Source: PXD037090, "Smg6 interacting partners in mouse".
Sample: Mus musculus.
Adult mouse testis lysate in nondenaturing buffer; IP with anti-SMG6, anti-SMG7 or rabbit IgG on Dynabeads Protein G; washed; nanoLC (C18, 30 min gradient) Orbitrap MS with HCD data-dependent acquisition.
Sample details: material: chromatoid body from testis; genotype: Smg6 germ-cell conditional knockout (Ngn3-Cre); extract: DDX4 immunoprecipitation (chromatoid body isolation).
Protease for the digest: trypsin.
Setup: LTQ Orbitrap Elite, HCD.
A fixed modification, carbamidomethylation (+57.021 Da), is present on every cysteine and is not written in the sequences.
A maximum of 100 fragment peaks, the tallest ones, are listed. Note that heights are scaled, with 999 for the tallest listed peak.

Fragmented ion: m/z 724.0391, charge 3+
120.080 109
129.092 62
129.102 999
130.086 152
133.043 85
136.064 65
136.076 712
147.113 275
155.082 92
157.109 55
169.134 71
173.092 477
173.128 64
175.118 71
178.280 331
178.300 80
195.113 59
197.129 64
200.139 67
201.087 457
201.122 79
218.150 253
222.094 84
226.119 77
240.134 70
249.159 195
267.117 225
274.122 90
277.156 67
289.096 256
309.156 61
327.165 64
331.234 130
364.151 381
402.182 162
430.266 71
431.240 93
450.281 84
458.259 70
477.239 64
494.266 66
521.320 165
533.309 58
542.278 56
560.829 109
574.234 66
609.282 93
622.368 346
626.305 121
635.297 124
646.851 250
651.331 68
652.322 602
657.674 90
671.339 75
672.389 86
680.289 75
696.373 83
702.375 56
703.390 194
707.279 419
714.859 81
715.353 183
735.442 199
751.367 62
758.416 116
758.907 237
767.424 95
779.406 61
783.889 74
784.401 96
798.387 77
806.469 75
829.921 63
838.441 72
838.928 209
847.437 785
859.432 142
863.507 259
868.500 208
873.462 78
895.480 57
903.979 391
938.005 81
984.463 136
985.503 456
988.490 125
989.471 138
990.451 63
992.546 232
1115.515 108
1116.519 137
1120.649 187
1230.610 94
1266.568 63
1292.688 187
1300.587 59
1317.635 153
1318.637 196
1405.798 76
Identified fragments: 147.113 is y1+; 450.281 is y3+; 521.320 is y4+; 622.368 is y5+; 735.442 is y6+; 863.507 is y8+; 992.546 is y9+; 1120.649 is y10+; 560.829 is y10++; 1292.688 is y12+; 646.851 is y12++; 1405.798 is y13+; 703.390 is y13++; 767.424 is y14++; 847.437 is y15++; 903.979 is y16++; 985.503 is y17++; 201.087 is b2+; 364.151 is b3+; 477.239 is b4+; 129.102 is y1-H2O+; 130.086 is y1-NH3+; 758.416 is y14-H2O++; 758.907 is y14-NH3++; 838.441 is y15-H2O++; 838.928 is y15-NH3++; 895.480 is y16-NH3++; 173.092 is a2+; 249.159 is int(YL-CO); 274.122 is int(LC); 277.156 is int(YL); 289.096 is int(CQ); 402.182 is int(LCQ); 120.080 is imm F; 133.043 is imm C(cam); 136.076 is imm Y
Match: AEYLCQIGDKEGALTAFRK
Estimated confidence: 0.99
Mods: only the fixed ones
Molecular formula: C95H152N26O30S
Cleavages seen: 14 of 18
Neutral mass: 2169.095 Da
Residues whose order the peaks leave open: A1-E2, G8-D9, G12-A13, F17-R18
Another precursor seems to contribute: KSEIEYYAMLAK, 2+, precursor 723.37. Ions: 218.150 is y2+; 331.234 is y3+; 458.259 is b4+; 533.309 is y5+; 696.373 is y6+; 859.432 is y7+; 984.463 is b8+; 1230.610 is y10+; 1317.635 is y11+